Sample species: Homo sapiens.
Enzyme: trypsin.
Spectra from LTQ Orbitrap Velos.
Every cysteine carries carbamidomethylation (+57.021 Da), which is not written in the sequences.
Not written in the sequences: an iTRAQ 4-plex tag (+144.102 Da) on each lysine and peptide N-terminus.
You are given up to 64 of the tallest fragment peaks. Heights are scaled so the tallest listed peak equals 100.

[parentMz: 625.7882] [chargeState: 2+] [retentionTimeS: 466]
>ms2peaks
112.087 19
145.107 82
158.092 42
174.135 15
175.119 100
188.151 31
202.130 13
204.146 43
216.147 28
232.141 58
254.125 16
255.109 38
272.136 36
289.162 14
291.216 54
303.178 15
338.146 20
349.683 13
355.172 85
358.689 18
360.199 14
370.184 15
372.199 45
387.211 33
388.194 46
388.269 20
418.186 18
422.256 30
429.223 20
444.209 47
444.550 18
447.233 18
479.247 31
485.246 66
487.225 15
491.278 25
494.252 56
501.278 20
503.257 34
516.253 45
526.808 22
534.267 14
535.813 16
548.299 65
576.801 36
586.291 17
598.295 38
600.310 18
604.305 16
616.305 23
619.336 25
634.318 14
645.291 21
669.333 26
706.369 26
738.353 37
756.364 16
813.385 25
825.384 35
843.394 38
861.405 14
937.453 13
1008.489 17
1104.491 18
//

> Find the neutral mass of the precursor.
1249.562 Da, obtained as 2 × (m/z − 1.00728).

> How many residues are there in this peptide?
The peptide is 10 residues long.

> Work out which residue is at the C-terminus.
K = lysine.

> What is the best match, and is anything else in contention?
ASGSSAGS[Phospho]MK 99%

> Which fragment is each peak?
188.151 (a1), 216.147 (b1), 291.216 (y1), 303.178 (b2), 360.199 (b3), 422.256 (y2), 429.223 (b4-H2O), 447.233 (b4), 491.278 (y3-H3PO4), 516.253 (b5-H2O), 534.267 (b5), 548.299 (y4-H3PO4), 576.801 (prec-H3PO4++), 619.336 (y5-H3PO4), 706.369 (y6-H3PO4), 937.453 (y9-H3PO4)

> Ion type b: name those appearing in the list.
b1, b2, b3, b4 and b5.

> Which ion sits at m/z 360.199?
The signal at m/z 360.199 corresponds to b3, namely the first 3 residues (ASG), charge 1+.